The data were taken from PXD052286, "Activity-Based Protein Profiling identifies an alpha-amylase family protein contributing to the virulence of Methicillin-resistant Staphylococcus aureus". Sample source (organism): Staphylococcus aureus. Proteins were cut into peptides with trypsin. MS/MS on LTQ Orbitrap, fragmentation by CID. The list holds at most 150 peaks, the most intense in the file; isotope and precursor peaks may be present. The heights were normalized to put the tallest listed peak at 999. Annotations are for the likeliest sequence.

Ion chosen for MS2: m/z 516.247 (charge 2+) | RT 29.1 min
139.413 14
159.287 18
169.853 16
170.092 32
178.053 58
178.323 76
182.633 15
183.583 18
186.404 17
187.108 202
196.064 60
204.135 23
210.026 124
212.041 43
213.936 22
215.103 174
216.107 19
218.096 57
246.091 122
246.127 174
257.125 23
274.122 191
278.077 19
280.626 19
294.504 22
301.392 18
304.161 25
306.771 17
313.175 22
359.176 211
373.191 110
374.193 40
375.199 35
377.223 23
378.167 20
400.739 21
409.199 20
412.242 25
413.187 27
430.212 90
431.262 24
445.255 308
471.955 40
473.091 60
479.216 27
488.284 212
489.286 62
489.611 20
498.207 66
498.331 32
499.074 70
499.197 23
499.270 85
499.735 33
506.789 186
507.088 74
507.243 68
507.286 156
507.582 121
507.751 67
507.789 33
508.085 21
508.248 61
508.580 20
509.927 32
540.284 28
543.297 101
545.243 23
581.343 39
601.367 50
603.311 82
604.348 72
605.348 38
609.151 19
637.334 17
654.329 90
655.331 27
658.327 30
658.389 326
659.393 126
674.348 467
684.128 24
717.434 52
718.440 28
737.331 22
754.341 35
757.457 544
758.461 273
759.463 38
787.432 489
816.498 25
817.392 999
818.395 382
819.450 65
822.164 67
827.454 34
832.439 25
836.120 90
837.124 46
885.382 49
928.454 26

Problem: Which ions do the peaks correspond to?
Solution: 377.223 -> y(3) +VMK; 540.284 -> y(4) +Y; 654.329 -> y(5) +N; 817.392 -> y(6) +Y; 409.199 -> y(6)++; 215.103 -> b(2) +DV; 378.167 -> b(3) +Y; 754.341 -> b(6) +NYV; 885.382 -> b(7) +M; 187.108 -> a(2); 507.243 -> parent-H2O++; 216.107 -> b(2) iso1; 655.331 -> y(5) iso1; 818.395 -> y(6) iso1

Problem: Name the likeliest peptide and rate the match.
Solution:
#1 DVYNYVMK (prob. 99%)

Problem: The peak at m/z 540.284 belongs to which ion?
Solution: m/z 540.284 is due to y(4), that is, the last 4 residues (YVMK), charge 1+.

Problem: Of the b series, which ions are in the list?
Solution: b2, b3, b6 and b7.

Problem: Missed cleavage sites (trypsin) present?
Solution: No site was missed.